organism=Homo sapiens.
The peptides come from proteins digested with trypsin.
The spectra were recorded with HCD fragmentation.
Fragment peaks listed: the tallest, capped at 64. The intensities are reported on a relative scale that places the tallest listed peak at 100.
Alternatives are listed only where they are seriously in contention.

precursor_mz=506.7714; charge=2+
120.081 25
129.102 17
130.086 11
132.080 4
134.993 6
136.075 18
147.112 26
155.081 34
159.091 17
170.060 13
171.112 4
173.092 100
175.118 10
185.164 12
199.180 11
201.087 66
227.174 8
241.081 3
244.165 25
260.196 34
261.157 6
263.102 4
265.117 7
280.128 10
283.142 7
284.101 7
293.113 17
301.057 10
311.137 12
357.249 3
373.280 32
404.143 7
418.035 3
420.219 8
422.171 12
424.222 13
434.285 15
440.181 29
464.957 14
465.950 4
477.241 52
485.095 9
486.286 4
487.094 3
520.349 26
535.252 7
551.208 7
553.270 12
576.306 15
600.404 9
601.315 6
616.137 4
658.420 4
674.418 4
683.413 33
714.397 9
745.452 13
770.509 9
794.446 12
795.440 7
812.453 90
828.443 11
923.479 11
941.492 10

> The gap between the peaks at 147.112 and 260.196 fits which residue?
Gap 113.084: leucine or isoleucine (L/I), residue mass 113.084.

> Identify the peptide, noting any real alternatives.
AEEYFLLK (secure)

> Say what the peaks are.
{"120.08": "Imm-F", "129.10": "y1-H2O", "130.09": "y1-NH3", "136.08": "Imm-Y", "147.11": "y1", "173.09": "a2", "199.18": "int LL-CO", "201.09": "b2", "227.17": "int LL", "260.20": "y2", "261.16": "int FL", "265.12": "int EY-CO", "283.14": "int YF-CO", "293.11": "int EY", "311.14": "int YF", "373.28": "y3", "422.17": "int EYF-H2O", "424.22": "int YFL", "440.18": "int EYF", "520.35": "y4", "683.41": "y5", "794.45": "y6-H2O", "812.45": "y6", "923.48": "y7-H2O", "941.49": "y7"}

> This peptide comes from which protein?
Acetylcholine receptor subunit delta (CHRND, Q07001), residues 387 to 394.

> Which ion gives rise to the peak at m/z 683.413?
You are looking at y5 at m/z 683.413, which corresponds to the last 5 residues (YFLLK), charge 1+.

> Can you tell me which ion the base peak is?
The annotation at m/z 173.092 is a2, which stands for the first 2 residues (AE), charge 1+, minus CO.